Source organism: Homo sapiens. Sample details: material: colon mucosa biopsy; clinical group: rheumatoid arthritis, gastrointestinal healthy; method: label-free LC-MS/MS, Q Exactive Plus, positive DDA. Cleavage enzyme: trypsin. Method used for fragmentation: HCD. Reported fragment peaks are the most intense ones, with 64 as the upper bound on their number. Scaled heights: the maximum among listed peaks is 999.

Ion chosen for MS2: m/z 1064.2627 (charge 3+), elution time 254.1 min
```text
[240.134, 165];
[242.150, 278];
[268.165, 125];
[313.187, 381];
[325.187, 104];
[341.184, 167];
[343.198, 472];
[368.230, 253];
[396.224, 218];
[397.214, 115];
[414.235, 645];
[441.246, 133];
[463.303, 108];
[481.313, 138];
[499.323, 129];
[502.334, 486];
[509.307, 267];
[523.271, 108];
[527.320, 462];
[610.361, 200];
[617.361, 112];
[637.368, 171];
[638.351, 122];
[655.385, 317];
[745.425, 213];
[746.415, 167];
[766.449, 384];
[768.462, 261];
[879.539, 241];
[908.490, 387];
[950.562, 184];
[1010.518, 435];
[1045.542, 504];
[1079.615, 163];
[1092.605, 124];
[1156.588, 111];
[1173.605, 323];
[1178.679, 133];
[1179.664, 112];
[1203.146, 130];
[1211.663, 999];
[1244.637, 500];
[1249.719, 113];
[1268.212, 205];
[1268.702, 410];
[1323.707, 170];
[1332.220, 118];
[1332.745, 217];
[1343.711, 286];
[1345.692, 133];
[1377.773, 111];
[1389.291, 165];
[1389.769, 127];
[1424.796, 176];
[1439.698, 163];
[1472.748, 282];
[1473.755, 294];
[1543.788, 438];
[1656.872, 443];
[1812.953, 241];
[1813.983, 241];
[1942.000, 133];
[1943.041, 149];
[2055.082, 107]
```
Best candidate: TLQALQIPAAKLEGVLAEVAQHYQDTLIR with an M+1 precursor (0.90)
Elemental formula: C143H237N39O43
Monoisotopic mass: 3188.7557 Da
Intensity explained: 72%
Cleavages seen: 19 of 28
Protein: Ras GTPase-activating-like protein IQGAP1 (IQGAP1, P46940)
Neutral mass: 3189.766 Da (M+1 peak)
Residues the ladder does not order: T1-Q3, P8-K11, G14-V15, T26-R29
Peak assignments:
y22 2+	1211.663
b4	414.235
y8	1045.542
y10	1244.637
y4	502.334
b3	343.198
b5	527.320
y14	1656.872
y13	1543.788
y7	908.490
internal LQA	313.187
y9	1173.605
b6	655.385
y12 isotope	1473.755
y11	1343.711
y12	1472.748
internal LQ	242.150
b5-H2O	509.307
b7	768.462
internal PAAK	368.230
y16	1812.953
b4-H2O	396.224
y6	745.425
y23 2+	1268.212
internal PAAKLE	610.361
b6-H2O	637.368
y24-NH3 2+	1323.707
internal PAA	240.134
internal PAAKL	481.313
internal QALQ	441.246
y17	1942.000
y22-NH3 2+	1203.146
a5	499.323
b6-NH3	638.351
y24 2+	1332.220
b4-NH3	397.214
y5	617.361
y9-NH3	1156.588
y8 2+	523.271
y18	2055.082
b3-H2O	325.187